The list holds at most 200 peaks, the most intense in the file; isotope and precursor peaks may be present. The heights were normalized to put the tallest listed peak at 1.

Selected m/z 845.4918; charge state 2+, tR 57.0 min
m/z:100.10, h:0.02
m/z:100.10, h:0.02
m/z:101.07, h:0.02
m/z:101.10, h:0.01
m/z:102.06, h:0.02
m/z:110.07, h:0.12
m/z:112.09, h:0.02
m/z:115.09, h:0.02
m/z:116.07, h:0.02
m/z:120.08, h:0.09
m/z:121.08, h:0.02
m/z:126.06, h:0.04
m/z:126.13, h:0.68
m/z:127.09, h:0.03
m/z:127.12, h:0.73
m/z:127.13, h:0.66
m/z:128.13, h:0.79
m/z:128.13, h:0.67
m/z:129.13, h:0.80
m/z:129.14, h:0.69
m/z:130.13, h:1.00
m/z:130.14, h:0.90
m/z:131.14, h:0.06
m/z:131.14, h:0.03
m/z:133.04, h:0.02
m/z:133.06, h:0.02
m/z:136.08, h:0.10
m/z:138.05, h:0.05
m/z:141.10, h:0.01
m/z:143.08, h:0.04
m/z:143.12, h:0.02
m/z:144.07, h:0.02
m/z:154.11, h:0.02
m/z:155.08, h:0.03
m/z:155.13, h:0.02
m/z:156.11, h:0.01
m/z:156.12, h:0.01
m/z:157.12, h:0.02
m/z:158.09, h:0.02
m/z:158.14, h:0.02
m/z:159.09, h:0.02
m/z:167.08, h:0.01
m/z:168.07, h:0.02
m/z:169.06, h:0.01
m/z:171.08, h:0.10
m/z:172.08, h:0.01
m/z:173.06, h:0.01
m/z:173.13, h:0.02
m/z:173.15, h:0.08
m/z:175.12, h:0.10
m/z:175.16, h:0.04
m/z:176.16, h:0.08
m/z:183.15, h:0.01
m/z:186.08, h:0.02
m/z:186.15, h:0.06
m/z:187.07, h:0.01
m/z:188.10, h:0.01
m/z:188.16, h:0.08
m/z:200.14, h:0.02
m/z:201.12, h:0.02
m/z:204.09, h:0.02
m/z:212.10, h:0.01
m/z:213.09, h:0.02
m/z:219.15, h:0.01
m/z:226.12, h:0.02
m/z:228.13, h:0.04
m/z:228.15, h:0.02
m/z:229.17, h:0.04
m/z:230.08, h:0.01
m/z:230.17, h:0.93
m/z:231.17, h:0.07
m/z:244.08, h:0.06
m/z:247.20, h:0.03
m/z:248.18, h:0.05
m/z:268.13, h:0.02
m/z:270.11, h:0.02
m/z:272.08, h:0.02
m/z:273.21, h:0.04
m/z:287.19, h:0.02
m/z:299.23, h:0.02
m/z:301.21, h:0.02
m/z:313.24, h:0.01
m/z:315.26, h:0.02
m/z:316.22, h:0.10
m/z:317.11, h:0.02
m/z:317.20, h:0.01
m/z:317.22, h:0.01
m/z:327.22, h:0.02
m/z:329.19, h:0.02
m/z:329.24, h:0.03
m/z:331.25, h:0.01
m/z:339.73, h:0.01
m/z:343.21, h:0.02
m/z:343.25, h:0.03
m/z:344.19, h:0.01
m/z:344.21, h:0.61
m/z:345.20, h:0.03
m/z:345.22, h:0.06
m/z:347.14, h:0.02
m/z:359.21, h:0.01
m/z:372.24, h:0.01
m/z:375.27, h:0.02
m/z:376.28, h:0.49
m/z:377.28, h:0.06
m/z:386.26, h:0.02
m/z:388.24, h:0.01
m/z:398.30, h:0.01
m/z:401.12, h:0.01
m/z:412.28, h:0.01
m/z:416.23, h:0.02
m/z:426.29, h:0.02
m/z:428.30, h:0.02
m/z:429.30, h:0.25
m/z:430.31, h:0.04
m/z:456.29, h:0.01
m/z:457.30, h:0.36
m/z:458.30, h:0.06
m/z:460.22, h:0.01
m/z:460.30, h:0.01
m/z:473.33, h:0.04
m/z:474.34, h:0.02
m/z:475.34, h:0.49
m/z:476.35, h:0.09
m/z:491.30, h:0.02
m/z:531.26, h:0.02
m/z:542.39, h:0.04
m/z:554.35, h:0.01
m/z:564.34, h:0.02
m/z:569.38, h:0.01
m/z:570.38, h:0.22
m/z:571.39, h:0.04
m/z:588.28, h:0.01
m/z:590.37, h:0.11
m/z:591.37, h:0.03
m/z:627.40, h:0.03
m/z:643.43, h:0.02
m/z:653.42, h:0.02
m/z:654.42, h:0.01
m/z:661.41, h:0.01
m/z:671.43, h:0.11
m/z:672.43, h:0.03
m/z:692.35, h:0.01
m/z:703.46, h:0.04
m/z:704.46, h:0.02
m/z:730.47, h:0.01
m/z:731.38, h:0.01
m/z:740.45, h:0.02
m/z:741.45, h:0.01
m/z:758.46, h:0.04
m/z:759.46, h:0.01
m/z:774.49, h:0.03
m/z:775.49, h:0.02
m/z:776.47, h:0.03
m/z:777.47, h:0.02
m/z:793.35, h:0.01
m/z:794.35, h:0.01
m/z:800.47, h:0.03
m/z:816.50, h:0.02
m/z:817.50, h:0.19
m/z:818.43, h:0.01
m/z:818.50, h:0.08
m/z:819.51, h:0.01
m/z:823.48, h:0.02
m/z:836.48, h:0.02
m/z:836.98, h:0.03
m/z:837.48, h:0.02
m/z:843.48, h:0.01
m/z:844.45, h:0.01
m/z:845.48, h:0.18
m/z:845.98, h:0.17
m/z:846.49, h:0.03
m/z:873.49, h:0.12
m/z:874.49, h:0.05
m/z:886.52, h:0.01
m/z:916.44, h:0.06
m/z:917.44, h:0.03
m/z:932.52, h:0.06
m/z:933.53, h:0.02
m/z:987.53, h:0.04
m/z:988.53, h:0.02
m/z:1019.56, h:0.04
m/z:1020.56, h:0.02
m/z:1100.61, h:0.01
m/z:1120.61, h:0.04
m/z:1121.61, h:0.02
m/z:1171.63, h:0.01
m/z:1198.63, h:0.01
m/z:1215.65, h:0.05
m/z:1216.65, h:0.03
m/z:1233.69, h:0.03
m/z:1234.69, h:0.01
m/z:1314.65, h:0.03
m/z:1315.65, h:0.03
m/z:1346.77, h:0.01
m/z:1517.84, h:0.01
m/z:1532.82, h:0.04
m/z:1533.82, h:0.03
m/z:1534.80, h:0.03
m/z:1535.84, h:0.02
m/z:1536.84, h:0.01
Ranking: {"(tmt)-NILTSN(deam)NIDVK(tmt)": "99%"}
Modified residues: a TMT 6/10/11-plex tag on the N-terminus, deamidation on N6 and a TMT 6/10/11-plex tag on K11 | Molecular formula: C68[13C]8H130N16[15N]2O24 | Matched intensity: 78%
Identified fragments: 126.13 (reporter) | 127.12 (reporter) | 127.13 (reporter) | 128.13 (reporter) | 128.13 (reporter) | 129.13 (reporter) | 129.14 (reporter) | 130.13 (reporter) | 130.14 (reporter) | 131.14 (reporter) | 131.14 (reporter) | 200.14 (int NI-CO) | 228.13 (int NI) | 230.08 (int N(deam)N) | 230.17 (whole tag) | 231.17 (whole tag iso1) | 316.22 (a1) | 317.11 (int SN(deam)N) | 317.22 (a1 iso1) | 344.21 (b1) | 345.22 (b1 iso1) | 376.28 (y1) | 377.28 (y1 iso1) | 429.30 (a2) | 430.31 (a2 iso1) | 457.30 (b2) | 458.30 (b2 iso1) | 475.34 (y2) | 476.35 (y2 iso1) | 542.39 (a3) | 570.38 (b3) | 571.39 (b3 iso1) | 590.37 (y3) | 591.37 (y3 iso1) | 643.43 (a4) | 653.42 (b4-H2O) | 654.42 (b4-H2O iso1) | 671.43 (b4) | 672.43 (b4 iso1) | 703.46 (y4) | 704.46 (y4 iso1) | 730.47 (a5) | 740.45 (b5-H2O) | 741.45 (b5-H2O iso1) | 758.46 (b5) | 759.46 (b5 iso1) | 800.47 (y5-NH3) | 817.50 (y5) | 818.50 (y5 iso1) | 819.51 (y5 iso2) | 836.48 (p-H2O^2) | 836.98 (p-NH3^2) | 837.48 (p-NH3^2 iso1) | 873.49 (b6) | 874.49 (b6 iso1) | 932.52 (y6) | 933.53 (y6 iso1) | 987.53 (b7) | 988.53 (b7 iso1) | 1019.56 (y7) | 1020.56 (y7 iso1) | 1100.61 (b8) | 1120.61 (y8) | 1121.61 (y8 iso1) | 1198.63 (b9-NH3) | 1215.65 (b9) | 1216.65 (b9 iso1) | 1233.69 (y9) | 1234.69 (y9 iso1) | 1346.77 (y10)

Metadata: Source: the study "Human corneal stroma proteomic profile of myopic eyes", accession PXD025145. Biological source: Homo sapiens. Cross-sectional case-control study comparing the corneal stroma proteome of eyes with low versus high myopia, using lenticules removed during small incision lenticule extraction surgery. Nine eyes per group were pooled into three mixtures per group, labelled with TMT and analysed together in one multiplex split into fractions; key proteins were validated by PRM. Recorded for this sample: run type: fraction series; material: corneal stroma tissue (surgical lenticule); clinical group: myopia; tmt channels: low myopia (3 pools) and high myopia (3 pools); fraction: fraction 5. The proteins underwent trypsin digestion. Spectra were acquired by HCD fragmentation; the instrument was Q Exactive.